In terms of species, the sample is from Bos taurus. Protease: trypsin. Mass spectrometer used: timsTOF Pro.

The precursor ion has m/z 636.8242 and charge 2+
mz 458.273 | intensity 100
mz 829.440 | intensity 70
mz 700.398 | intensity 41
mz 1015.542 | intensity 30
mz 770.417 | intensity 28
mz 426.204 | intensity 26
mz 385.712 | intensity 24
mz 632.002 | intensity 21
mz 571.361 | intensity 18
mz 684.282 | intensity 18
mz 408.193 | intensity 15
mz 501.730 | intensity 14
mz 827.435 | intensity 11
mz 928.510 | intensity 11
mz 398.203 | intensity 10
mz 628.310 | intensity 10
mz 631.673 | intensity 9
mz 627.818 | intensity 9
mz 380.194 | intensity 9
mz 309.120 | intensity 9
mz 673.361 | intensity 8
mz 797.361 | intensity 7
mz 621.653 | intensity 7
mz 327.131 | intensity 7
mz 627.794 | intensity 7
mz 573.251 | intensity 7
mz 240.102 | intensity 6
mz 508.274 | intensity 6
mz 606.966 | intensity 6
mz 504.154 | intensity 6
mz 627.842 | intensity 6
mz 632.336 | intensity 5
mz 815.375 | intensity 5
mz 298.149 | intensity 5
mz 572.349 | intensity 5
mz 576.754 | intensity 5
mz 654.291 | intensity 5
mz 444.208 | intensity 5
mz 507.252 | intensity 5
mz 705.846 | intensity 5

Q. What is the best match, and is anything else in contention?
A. EQSVQ[Deamidated]EIPVSR
Posterior probability: 99%

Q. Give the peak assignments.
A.
* 327.13 = b3-18
* 444.21 = b4
* 458.27 = y4
* 508.27 = y9^2
* 571.36 = y5
* 573.25 = b5
* 627.82 = prec-18^2
* 628.31 = prec-17^2
* 684.28 = b6-18
* 700.40 = y6
* 797.36 = b7-18
* 815.38 = b7
* 829.44 = y7
* 928.51 = y8
* 1015.54 = y9

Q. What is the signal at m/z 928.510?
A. The annotation at m/z 928.510 is y8, which stands for the last 8 residues (VQEIPVSR), charge 1+.

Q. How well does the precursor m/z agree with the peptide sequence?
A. Since the calculated m/z is 636.8251, the error works out to -1.5 ppm.

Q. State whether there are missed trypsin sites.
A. Missed sites: 0.